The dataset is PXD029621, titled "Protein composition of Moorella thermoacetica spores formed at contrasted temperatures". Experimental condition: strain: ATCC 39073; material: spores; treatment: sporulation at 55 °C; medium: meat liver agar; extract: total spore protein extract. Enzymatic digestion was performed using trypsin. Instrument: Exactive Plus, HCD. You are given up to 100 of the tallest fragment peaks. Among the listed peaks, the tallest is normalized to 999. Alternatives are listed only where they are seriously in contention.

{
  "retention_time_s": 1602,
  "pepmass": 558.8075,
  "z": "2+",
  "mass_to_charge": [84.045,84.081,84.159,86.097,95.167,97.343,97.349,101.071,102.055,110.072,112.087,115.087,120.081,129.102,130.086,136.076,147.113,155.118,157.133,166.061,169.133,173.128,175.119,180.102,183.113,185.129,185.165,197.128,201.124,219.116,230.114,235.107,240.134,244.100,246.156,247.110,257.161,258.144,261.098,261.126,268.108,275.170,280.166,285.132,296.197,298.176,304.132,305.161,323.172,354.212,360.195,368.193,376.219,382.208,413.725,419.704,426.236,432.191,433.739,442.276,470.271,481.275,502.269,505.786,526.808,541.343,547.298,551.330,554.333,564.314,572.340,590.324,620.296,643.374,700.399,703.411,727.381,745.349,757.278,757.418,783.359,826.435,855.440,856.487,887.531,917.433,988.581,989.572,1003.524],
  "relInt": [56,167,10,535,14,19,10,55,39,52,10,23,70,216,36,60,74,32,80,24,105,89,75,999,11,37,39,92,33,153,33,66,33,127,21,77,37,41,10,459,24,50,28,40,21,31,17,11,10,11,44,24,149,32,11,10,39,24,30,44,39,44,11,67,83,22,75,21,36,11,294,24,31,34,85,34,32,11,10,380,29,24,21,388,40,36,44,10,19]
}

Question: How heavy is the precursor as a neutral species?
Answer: With 1.00728 as the proton mass, (m/z − 1.00728) × 2 = 1115.600 Da.

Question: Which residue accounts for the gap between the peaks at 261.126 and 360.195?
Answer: The gap amounts to 99.069; the matching residue is valine (V) at residue mass 99.068.

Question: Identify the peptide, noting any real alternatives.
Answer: IM[Oxidation]VGGAPVTQK
Match confidence: very high, 99%

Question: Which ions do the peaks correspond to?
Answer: 84.045 [immonium Q-NH3]; 84.081 [immonium K-NH3]; 86.097 [immonium L/I]; 101.071 [immonium Q]; 129.102 [y1-H2O]; 130.086 [y1-NH3]; 147.113 [y1]; 197.128 [b2-CH4SO]; 257.161 [y2-H2O]; 258.144 [y2-NH3]; 261.126 [b2]; 275.170 [y2]; 280.166 [int. PVT-H2O]; 296.197 [b3-CH4SO]; 298.176 [int. PVT]; 304.132 [int. M[Oxidation]VG]; 360.195 [b3]; 376.219 [y3]; 426.236 [int. PVTQ]; 481.275 [b6-CH4SO]; 502.269 [y10²⁺]; 526.808 [parent-CH4SO²⁺]; 554.333 [y5-H2O]; 572.340 [y5]; 643.374 [y6]; 700.399 [y7]; 757.418 [y8]; 856.487 [y9]; 1003.524 [y10]

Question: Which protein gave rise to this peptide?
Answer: Corrinoid methyltransferase, Methanosarcina species (Moth_2116, Q2RGN1), residues 172 to 182 (shared; other genes: 1).